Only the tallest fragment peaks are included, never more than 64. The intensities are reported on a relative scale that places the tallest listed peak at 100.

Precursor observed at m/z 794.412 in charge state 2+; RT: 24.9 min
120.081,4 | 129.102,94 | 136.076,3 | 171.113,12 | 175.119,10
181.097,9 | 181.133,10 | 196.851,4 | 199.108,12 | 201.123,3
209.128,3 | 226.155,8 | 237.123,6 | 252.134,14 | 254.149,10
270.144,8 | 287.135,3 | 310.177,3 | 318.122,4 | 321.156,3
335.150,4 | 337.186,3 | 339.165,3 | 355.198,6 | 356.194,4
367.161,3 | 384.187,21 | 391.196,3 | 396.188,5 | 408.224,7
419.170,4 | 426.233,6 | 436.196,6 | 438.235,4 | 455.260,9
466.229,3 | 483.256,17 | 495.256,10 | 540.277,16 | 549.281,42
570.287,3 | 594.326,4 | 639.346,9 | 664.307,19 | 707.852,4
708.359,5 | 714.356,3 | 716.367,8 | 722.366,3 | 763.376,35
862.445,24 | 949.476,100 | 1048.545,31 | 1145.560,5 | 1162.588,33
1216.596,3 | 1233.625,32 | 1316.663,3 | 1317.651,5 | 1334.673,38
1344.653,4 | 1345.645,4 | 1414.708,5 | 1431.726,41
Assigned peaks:
m/z 175.119: y1 +R
m/z 335.150: y2 +C(+57.02)
m/z 436.196: y3 +T
m/z 549.281: y4 +L
m/z 664.307: y5 +D
m/z 763.376: y6 +V
m/z 862.445: y7 +V
m/z 949.476: y8 +S
m/z 1048.545: y9 +V
m/z 1162.588: y10 +N
m/z 1233.625: y11 +A
m/z 1334.673: y12 +T
m/z 1431.726: y13 +P
m/z 716.367: y13++
m/z 254.149: b2 +(+57.02)-VP
m/z 355.198: b3 +T
m/z 426.233: b4 +A
m/z 540.277: b5 +N
m/z 639.346: b6 +V
m/z 318.122: y2-NH3
m/z 419.170: y3-NH3
m/z 1145.560: y10-NH3
m/z 1216.596: y11-NH3
m/z 1316.663: y12-H2O
m/z 1317.651: y12-NH3
m/z 1414.708: y13-NH3
m/z 707.852: y13-NH3++
m/z 337.186: b3-H2O
m/z 408.224: b4-H2O
m/z 129.102: a1
m/z 226.155: a2
m/z 171.113: internal PT-CO
m/z 181.097: internal PT-H2O
m/z 199.108: internal PT
m/z 252.134: internal PTA-H2O
m/z 270.144: internal PTA
m/z 287.135: internal TAN
m/z 384.187: internal PTAN
m/z 483.256: internal PTANV
m/z 570.287: internal PTANVS
m/z 708.359: y13-NH3++ M+1
Putative peptide: (+57.02)-VPTANVSVVDLTC(+57.02)R (confidence 80%) / none of these (confidence 20%)
Neutral mass: 1586.809 Da

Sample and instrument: Sampled organism(s): Homo sapiens. Sample details: material: sputum. Digestion of the proteins employed trypsin. Run on Q Exactive HF.